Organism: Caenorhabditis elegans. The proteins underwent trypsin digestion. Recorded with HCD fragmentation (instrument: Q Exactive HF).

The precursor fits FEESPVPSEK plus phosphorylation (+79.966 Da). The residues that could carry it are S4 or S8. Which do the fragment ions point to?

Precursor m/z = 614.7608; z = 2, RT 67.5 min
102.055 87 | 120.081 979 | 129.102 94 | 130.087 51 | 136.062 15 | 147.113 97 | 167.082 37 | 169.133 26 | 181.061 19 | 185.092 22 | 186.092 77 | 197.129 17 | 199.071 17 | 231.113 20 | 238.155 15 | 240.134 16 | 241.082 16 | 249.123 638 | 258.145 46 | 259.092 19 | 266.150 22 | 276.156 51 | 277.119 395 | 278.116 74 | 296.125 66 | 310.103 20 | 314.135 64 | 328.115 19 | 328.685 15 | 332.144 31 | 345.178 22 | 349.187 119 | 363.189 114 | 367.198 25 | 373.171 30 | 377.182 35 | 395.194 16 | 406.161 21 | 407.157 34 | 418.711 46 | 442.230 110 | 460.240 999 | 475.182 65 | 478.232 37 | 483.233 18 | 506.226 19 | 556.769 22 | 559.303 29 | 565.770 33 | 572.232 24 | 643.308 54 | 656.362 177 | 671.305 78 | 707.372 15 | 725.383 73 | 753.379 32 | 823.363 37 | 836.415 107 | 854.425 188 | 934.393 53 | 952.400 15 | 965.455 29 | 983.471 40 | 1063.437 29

The site is S4: FEES[Phospho]PVPSEK. The signal assigned to y4+ at 460.240, y5+ at 559.303 and y6+ at 656.362 is compatible with S4 and not with S8.

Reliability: confident
Ion assignments: 102.055 (imm E), 120.081 (imm F), 129.102 (y1-H2O+), 130.087 (y1-NH3+), 147.113 (y1+), 167.082 (internal-PS-H2O), 169.133 (internal-PV-CO), 185.092 (internal-PS), 197.129 (internal-PV), 241.082 (internal-EE-H2O), 249.123 (a2+), 258.145 (y2-H2O+), 259.092 (internal-EE), 276.156 (y2+), 277.119 (b2+), 296.125 (internal-PSE-H2O), 314.135 (internal-PSE), 328.685 (y6++), 345.178 (y3-H2O+), 363.189 (y3+), 406.161 (b3+), 442.230 (y4-H2O+), 460.240 (y4+), 475.182 (b4-H3PO4+), 559.303 (y5+), 565.770 (parent-H3PO4++), 572.232 (b5-H3PO4+), 656.362 (y6+), 671.305 (b6-H3PO4+), 725.383 (y7-H3PO4+), 823.363 (y7+), 854.425 (y8-H3PO4+), 934.393 (y8-H2O+), 952.400 (y8+), 983.471 (y9-H3PO4+), 1063.437 (y9-H2O+)